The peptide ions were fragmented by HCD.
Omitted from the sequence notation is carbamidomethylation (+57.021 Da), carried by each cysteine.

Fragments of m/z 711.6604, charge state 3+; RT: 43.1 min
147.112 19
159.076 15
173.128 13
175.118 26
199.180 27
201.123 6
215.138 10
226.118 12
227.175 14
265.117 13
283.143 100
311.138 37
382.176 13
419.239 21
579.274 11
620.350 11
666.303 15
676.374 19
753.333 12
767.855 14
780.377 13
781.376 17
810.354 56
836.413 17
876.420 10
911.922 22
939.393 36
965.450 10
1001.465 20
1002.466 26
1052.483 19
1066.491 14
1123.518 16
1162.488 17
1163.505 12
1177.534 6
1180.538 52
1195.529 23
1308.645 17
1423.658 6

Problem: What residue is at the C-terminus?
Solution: Arginine, written R.

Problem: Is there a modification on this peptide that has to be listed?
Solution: No, nothing to report.

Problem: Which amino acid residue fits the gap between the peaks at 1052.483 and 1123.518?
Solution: They sit 71.035 apart, and that matches alanine (A) (residue mass 71.037).

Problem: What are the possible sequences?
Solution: FYAAEQDKGALEGSSCPFR (very high, 99%)

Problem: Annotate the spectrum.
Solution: y1 (175.118); y3 (419.239); y4 (579.274); y5 (666.303); y6 (753.333); y7 (810.354); y8 (939.393); y9 (1052.483); y10 (1123.518); y11 (1180.538); y12 (1308.645); y13 (1423.658); y17++ (911.922); b2 (311.138); b3 (382.176); y11-NH3 (1163.505); y14-NH3++ (767.855); a2 (283.143)